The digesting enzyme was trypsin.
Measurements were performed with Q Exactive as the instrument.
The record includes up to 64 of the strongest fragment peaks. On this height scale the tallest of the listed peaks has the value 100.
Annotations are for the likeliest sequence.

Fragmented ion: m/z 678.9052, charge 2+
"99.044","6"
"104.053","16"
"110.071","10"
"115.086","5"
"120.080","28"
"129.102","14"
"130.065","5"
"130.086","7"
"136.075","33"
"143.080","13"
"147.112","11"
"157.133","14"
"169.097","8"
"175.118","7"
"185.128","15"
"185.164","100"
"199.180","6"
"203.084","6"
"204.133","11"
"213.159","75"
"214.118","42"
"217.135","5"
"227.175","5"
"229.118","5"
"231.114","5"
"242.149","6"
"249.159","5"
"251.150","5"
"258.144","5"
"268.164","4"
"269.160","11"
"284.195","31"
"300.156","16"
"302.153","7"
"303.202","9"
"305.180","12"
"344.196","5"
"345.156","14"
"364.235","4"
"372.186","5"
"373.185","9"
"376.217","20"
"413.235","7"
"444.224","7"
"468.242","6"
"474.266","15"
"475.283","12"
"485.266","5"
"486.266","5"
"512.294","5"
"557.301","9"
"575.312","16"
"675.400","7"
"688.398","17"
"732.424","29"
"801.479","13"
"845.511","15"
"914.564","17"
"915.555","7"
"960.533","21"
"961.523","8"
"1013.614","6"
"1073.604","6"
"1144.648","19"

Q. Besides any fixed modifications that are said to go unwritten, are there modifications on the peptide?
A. None.

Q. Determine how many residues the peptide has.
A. A total of 14 residues.

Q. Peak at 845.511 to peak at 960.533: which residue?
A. With a residue mass of 115.027, aspartate (D) matches the gap of 115.022.

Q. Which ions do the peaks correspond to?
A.
* 147.112 = y1
* 305.180 = y3
* 376.217 = y4
* 475.283 = y5
* 675.400 = y7
* 732.424 = y8
* 845.511 = y9
* 960.533 = y10
* 1073.604 = y11
* 1144.648 = y12
* 213.159 = b2
* 284.195 = b3
* 129.102 = y1-H2O
* 130.086 = y1-NH3
* 185.164 = a2
* 157.133 = internal-IA-CO
* 185.128 = internal-IA
* 229.118 = internal-LD
* 258.144 = internal-LGS
* 300.156 = internal-ALD
* 413.235 = internal-IALD

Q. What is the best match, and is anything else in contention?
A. VIALDLGSLVAGTK
Est. probability: 0.99
Apparently also in the isolation window: AAAMVLIITGNVGK, charge 2, m/z 679.39; its peaks: b2 143.080, y2 204.133, b3 214.118, y3 303.202, b4 345.156, b5 444.224, y5 474.266, y6 575.312, y7 688.398, y8 801.479, y9 914.564